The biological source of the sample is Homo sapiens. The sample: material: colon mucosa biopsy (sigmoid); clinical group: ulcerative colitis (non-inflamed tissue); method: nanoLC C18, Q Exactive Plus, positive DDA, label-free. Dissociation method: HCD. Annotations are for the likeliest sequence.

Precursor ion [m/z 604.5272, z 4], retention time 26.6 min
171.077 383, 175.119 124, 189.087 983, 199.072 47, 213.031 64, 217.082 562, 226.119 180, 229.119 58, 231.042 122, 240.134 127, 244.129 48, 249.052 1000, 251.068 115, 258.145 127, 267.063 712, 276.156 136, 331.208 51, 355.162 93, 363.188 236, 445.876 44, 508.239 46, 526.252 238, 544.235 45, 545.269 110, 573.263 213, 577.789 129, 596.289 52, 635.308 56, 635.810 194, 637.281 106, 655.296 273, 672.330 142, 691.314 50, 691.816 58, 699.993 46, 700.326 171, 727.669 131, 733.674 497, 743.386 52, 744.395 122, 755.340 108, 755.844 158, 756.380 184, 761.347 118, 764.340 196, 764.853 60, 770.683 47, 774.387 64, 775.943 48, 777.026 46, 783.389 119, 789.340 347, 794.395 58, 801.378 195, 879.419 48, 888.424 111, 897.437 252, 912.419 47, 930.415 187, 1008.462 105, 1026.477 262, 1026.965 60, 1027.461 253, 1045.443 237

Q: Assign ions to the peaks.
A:
189.087: a(2)
217.082: b(2)
733.674: y(18)+++
789.340: b(7)
655.296: y(5)
1026.477: y(8)
897.437: y(7)
526.252: y(4)
363.188: y(3)
764.340: y(12)++
755.844: y(12)-NH3++
276.156: y(2)
577.789: y(9)++
258.145: y(2)-H2O
783.389: y(6)
761.347: a(7)
755.340: y(12)-H2O++
637.281: y(5)-H2O
1008.462: y(8)-H2O
1026.965: b(17)++
229.119: int(EV)
691.816: y(11)-NH3++ isotope
635.308: y(10)++
691.314: y(11)-NH3++
244.129: int(DK)
879.419: y(7)-H2O
199.072: b(2)-H2O
699.993: y(17)+++
508.239: y(4)-H2O

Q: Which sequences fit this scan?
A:
1) SETERGEVEEDKENKEYSEK, probability 0.99